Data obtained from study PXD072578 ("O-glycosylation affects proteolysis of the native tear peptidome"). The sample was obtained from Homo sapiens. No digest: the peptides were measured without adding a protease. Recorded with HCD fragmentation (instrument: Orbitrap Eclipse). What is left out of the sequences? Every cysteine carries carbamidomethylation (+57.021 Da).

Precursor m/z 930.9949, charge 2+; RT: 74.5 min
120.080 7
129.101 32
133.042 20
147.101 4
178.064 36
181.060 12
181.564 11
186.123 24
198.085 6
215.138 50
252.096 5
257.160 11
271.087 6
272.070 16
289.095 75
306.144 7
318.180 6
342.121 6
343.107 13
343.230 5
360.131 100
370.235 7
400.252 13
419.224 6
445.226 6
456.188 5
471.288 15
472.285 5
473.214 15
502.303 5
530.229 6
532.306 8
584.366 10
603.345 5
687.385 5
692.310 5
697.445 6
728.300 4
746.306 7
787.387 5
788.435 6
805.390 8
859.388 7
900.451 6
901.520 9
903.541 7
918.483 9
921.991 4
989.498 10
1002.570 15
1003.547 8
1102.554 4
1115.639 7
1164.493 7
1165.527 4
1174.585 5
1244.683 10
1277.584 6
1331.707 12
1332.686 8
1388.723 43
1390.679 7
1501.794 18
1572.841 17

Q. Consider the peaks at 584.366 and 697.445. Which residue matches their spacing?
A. Gap of 113.079 observed, consistent with residue mass 113.084 for leucine or isoleucine (L/I).

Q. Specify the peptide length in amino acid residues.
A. 18 residues.

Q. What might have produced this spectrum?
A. CQALGSEITGFLLAGKPV
ID confidence: almost certain, 99%
Other contenders: none

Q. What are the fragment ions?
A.
- b3+, 360.131
- b2+, 289.095
- y2+, 215.138
- int(GK), 186.123
- a1+, 133.042
- b2-NH3+, 272.070
- b4+, 473.214
- y10+, 1002.570
- y5+, 471.288
- y4+, 400.252
- b3-NH3+, 343.107
- int(AGK), 257.160
- y6+, 584.366
- b7+, 746.306
- int(TGF), 306.144
- immonium F, 120.080
- b8+, 859.388
- b13+, 1390.679
- int(GFL), 318.180
- b3-H2O+, 342.121
- y7+, 697.445
- b2-H2O+, 271.087
- b5+, 530.229
- b12+, 1277.584
- int(ITGF), 419.224
- y3+, 343.230
- b4-NH3+, 456.188
- precursor-H2O++, 921.991
- b7-H2O+, 728.300

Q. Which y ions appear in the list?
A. y2, y3, y4, y5, y6, y7 and y10.

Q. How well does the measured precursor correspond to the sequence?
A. Using the theoretical m/z of 930.9980, one obtains an error of -3.4 ppm.